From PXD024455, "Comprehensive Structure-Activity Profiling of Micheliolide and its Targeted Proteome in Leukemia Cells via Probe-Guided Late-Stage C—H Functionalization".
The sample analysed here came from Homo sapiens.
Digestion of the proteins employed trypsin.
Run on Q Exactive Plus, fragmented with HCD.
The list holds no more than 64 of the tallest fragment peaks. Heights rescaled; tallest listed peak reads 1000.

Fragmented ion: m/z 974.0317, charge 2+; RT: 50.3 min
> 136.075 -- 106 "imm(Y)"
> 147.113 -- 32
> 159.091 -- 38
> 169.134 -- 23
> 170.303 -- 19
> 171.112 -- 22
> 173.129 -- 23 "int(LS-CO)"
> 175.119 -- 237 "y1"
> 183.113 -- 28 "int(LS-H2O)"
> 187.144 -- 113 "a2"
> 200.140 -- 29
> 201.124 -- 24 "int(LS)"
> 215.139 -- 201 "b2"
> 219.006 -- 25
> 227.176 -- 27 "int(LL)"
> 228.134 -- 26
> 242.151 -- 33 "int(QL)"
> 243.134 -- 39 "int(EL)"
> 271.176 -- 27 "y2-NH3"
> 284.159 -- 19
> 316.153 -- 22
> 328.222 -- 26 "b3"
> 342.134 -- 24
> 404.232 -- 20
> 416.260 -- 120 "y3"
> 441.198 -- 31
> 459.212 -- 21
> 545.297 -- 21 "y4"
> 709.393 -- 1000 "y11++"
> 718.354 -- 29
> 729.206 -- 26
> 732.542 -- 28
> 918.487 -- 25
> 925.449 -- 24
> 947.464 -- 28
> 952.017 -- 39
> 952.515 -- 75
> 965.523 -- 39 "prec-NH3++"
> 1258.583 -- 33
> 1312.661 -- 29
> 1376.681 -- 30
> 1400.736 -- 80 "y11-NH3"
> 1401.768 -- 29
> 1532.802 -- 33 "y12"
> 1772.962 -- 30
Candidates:
1. TLLSDPTYRELIEQLR, 90%
Mass error: +0.8 ppm; Cleavages seen: 7 of 15; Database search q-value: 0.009; Order taken from the database: T1-L2, P6-I12, Q14-L15